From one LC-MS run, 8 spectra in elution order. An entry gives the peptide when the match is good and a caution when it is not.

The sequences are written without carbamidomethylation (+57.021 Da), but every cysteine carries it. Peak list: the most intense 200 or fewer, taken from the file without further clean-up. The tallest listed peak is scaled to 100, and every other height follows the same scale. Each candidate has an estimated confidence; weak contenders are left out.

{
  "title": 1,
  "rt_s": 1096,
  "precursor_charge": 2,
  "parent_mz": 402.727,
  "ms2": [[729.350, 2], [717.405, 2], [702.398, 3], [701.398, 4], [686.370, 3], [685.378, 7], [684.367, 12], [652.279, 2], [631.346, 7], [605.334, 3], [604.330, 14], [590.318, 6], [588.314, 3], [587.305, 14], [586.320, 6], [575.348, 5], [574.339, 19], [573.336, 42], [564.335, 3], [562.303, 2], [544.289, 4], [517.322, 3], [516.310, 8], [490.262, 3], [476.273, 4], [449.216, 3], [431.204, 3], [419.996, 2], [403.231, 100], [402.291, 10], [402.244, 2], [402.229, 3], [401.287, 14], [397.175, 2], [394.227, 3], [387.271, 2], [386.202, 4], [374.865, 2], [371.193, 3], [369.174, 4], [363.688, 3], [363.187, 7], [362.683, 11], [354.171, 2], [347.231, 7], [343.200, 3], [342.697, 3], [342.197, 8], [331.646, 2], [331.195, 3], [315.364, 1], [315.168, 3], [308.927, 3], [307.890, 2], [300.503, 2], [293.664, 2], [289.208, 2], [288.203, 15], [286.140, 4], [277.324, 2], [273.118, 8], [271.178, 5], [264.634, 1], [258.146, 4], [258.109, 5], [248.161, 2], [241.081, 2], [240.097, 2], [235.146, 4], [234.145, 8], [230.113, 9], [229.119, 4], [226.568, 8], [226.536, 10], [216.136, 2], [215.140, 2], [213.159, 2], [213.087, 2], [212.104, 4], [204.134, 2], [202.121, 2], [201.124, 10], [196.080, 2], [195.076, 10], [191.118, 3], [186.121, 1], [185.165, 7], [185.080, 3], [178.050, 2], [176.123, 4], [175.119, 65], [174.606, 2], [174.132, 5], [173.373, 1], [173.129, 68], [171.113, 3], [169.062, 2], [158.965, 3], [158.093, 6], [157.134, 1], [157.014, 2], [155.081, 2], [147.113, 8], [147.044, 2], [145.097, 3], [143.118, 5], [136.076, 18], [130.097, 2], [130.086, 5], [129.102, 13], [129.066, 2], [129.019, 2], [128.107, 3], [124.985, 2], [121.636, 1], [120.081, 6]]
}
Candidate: SIQELSK - good, 95%
Peak identities:
y(1)-H2O 129.102
y(1)-NH3 130.086
y(1) 147.113
a(2) 173.129
a(2)+i 174.132
b(2) 201.124
y(2)-H2O 216.136
y(2) 234.145
y(5)-H2O^2 293.664
y(3) 347.231
int. IQE 371.193
y(4) 476.273
y(5)-H2O 586.320
y(5)-NH3 587.305
y(5)-NH3+i 588.314
y(5) 604.330
y(5)+i 605.334

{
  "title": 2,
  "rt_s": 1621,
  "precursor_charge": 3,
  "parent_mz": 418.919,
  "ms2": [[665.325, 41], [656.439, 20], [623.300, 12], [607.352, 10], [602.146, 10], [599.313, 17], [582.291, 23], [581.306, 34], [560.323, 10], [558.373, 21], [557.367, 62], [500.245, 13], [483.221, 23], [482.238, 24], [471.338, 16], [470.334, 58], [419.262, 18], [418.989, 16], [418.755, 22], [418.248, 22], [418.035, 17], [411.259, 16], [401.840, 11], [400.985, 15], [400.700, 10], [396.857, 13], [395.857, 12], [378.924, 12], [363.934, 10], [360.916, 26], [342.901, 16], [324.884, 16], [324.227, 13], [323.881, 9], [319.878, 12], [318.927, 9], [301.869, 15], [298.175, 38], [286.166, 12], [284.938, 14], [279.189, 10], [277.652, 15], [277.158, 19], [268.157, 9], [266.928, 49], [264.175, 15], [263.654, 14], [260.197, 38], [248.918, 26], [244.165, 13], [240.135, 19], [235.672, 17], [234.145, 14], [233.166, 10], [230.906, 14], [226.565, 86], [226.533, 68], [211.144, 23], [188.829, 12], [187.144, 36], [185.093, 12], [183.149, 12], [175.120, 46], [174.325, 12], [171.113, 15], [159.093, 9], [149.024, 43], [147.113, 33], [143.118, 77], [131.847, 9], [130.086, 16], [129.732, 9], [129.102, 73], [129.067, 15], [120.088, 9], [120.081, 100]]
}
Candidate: QKGGEVVSPLIK - firm, 98%
Peak identities:
b(2)-H2O^2 120.081
y(1)-H2O 129.102
y(1)-NH3 130.086
y(1) 147.113
y(3)^2 187.144
y(4)^2 235.672
b(2)-NH3 240.135
y(2) 260.197
y(5)^2 279.189
int. SPL 298.175
int. PLI 324.227
int. SPLI 411.259
y(4) 470.334
y(4)+i 471.338
b(5)-H2O 482.238
b(5)-NH3 483.221
b(5) 500.245
y(5) 557.367
y(5)+i 558.373
b(6)-H2O 581.306
b(6)-NH3 582.291
b(6) 599.313
y(6) 656.439

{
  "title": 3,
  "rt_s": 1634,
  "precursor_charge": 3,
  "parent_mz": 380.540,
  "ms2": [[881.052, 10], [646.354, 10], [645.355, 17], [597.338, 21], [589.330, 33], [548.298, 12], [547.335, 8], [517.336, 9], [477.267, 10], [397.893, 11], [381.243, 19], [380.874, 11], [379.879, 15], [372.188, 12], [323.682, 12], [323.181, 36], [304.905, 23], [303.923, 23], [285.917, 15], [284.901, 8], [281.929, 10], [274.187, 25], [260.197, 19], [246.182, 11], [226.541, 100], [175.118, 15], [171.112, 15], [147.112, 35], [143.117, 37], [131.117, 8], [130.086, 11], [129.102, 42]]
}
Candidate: no reliable match

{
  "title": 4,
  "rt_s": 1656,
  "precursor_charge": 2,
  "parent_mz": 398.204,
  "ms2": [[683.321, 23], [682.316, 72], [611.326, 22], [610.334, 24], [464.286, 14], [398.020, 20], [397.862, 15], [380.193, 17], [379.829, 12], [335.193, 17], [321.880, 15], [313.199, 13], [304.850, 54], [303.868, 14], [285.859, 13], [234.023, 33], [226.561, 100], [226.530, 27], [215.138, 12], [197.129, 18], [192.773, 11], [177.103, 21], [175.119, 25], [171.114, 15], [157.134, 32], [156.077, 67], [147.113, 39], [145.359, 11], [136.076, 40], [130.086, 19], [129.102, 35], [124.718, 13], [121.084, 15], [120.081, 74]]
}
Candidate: unidentified

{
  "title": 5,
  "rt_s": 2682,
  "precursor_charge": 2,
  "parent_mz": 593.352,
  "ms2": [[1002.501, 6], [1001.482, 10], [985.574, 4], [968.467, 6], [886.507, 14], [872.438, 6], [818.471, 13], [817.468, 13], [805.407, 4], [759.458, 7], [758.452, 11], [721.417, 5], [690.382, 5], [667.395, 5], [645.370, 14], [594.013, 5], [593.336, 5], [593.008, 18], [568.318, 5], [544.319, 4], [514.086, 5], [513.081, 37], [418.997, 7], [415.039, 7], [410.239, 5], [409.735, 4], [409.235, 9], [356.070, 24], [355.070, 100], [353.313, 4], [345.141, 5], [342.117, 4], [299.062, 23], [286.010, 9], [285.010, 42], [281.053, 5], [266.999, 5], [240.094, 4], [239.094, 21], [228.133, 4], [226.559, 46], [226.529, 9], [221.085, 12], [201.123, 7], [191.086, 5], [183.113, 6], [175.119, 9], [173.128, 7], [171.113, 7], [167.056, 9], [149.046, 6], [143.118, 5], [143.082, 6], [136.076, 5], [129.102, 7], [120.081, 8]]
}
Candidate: TVVQSPRALSK - tentative, 55%
Peak identities:
y(1)-H2O 129.102
a(2) 173.128
b(2)-H2O 183.113
b(2) 201.123
y(7) 758.452
y(7)+i 759.458
y(8) 886.507
y(9) 985.574

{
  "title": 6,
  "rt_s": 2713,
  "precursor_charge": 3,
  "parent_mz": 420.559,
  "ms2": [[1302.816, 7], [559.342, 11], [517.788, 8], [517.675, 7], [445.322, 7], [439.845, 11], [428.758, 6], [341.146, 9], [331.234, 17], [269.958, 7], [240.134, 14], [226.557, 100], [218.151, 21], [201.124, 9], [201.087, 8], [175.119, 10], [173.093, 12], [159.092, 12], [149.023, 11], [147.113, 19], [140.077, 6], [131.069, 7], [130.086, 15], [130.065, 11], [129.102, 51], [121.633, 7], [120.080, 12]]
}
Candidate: AEKEGWDILAK - good, 95%
Peak identities:
y(1)-H2O 129.102
y(1)-NH3 130.086
y(1) 147.113
imm(W) 159.092
a(2) 173.093
b(2) 201.087
y(2)-NH3 201.124
y(2) 218.151
y(3) 331.234
y(5) 559.342

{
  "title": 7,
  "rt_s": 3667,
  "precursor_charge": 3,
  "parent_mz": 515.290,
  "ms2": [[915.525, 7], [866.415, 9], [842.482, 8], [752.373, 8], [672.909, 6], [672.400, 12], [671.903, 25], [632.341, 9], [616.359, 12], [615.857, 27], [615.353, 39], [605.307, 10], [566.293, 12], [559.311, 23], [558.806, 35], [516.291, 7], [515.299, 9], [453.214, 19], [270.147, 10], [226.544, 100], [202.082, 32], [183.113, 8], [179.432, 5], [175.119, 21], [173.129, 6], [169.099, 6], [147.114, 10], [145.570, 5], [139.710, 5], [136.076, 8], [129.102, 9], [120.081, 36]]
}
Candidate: SNILSLAGITGGERR - good, 90%
Peak identities:
y(1) 175.119
b(2) 202.082
y(11)^2 558.806
y(11)^2+i 559.311
y(12)^2 615.353
y(12)^2+i 615.857
y(12)^2+2i 616.359

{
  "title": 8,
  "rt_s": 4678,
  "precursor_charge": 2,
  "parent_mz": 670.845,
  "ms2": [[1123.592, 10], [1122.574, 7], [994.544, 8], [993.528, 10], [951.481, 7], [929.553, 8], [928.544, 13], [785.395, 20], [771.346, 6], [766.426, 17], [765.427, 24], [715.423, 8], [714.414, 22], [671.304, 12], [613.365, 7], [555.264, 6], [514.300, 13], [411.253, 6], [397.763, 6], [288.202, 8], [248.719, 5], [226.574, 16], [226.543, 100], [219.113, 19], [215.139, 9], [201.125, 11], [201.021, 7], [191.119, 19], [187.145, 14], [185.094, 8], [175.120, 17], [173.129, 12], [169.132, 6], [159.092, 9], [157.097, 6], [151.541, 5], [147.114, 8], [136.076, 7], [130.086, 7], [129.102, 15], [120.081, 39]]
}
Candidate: AFEDLGTFTLAR - fair, 80%
Peak identities:
imm(F) 120.081
y(1) 175.120
a(2) 191.119
b(2) 219.113
y(7) 765.427
y(7)+i 766.426
y(9) 993.528
y(10) 1122.574
Another precursor seems to contribute: SVLHSFNPSITITVPELR (3+, m/z 670.71): y(2) 288.202, y(4) 514.300, y(5) 613.365, y(6) 714.414, b(7) 785.395, y(8) 928.544

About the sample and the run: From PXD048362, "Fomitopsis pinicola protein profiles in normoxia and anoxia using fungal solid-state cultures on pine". The sample derives from Fomitopsis pinicola. Proteins run briefly into SDS-PAGE, excised as a single band, trypsin digested; peptides analysed by LC-MS/MS on an Orbitrap (Q-Exactive HF / Exploris 480). The proteins had been digested by trypsin. Data acquired on Orbitrap Exploris 480.